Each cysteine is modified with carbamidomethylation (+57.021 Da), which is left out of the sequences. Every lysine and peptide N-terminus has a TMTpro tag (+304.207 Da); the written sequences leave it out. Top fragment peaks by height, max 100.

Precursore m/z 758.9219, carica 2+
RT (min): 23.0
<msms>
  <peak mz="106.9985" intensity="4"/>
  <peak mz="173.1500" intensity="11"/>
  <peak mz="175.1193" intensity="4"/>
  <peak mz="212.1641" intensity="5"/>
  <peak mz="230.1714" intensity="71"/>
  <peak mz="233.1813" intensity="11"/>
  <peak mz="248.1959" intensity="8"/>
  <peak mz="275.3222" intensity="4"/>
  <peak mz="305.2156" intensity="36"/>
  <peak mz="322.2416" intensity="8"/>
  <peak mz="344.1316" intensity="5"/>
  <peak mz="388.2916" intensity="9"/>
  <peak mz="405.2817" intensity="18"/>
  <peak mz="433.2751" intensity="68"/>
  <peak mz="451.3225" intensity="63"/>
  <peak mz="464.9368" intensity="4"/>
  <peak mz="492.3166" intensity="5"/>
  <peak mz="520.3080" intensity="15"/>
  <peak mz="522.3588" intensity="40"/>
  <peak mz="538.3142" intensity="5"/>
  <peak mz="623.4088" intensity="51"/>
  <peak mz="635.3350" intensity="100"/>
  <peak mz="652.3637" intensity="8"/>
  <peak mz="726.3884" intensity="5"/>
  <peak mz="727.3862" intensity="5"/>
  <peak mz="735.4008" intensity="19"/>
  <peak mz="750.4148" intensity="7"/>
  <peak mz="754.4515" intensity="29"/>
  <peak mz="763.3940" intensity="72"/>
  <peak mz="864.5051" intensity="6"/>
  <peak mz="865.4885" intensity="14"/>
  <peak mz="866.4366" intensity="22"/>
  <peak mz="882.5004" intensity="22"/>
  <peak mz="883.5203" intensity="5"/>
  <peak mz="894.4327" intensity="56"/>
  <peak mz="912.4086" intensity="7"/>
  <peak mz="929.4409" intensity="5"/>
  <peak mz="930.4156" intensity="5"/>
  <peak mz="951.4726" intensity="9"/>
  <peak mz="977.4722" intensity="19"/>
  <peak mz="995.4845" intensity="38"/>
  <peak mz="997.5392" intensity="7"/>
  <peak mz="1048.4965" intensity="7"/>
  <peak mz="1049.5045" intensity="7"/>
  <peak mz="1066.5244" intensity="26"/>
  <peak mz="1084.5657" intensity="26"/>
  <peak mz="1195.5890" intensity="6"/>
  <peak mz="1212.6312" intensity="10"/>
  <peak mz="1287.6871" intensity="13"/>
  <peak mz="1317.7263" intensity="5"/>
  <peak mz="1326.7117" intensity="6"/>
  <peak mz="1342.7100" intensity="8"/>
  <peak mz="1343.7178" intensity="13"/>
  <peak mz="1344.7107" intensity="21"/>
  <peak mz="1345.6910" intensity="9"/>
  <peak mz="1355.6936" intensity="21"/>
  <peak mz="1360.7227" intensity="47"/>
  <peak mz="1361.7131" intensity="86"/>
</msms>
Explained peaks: y1 +K at 451.32, y2 +A at 522.36, y3 +T at 623.41, y4 +M at 754.45, y5 +Q at 882.50, y6 +D at 997.54, y7 +S at 1084.57, b1 +Q at 433.28, b2 +S at 520.31, b3 +D at 635.34, b4 +Q at 763.39, b5 +M at 894.43, b6 +T at 995.48, b7 +A at 1066.52, y5-H2O at 864.51, y5-NH3 at 865.49, b6-H2O at 977.47, b7-NH3 at 1049.50, a1 at 405.28, a2 at 492.32, a4 at 735.40, a5 at 866.44, parent-NH3^2 at 750.41, whole tag at 305.22
Peptide call: QSDQMTAK
ID confidence: firm
Molecular formula: C51[13C]14H111N13[15N]4O21S
Precursor error: +5.3 ppm
Bonds covered: 7 of 7
Taxon: Mus musculus
Precursor neutral mass: 1515.829 Da
Stretches of unproven order: none

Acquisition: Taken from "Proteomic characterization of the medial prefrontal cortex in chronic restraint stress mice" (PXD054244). The sample material stems from Mus musculus. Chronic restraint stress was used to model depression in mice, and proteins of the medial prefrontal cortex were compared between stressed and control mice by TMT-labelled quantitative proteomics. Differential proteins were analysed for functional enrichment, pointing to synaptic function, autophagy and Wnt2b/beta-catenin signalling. Proteolytic enzyme: trypsin. Tandem mass spectra were obtained on Orbitrap Fusion Lumos.